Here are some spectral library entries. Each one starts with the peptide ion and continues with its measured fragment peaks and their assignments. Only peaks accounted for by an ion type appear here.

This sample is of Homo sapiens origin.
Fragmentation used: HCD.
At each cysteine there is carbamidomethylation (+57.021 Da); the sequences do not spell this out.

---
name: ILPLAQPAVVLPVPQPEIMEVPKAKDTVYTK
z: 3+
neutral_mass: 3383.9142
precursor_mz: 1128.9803
ions:
  268.166: 27  # internal PAV
  282.181: 46  # internal PLA
  310.213: 7  # internal VLP
  313.187: 7  # internal LAQ
  324.228: 16  # b(3)
  367.234: 40  # internal PAVV
  395.266: 20  # internal LPLA
  410.240: 100  # internal PLAQ
  422.240: 7  # internal PVPQ
  437.313: 8  # b(4)
  480.315: 40  # internal PAVVL
  508.351: 27  # b(5)
  565.298: 6  # internal PQPEI
  577.370: 11  # internal PAVVLP
  608.415: 12  # a(6)
  611.340: 12  # y(5)
  636.408: 45  # b(6)
  804.498: 6  # b(8)
  903.576: 11  # b(9)
  924.992: 28  # y(16)++
  1002.636: 9  # b(10)
  1037.550: 99  # y(18)++
  1053.597: 11  # y(9)
  1135.611: 73  # y(20)++
  1150.648: 55  # y(10)
  1192.156: 38  # y(21)++
  1241.698: 18  # y(22)++
  1249.716: 12  # y(11)
  1366.759: 7  # y(25)-NH3++
  1375.269: 79  # y(25)++
  1378.758: 7  # y(12)
  1430.790: 12  # y(26)-NH3++
  1509.799: 13  # y(13)
  1622.895: 6  # y(14)
  1848.982: 34  # y(16)
  2074.090: 65  # y(18)
  2270.210: 46  # y(20)
Reliability: 0.99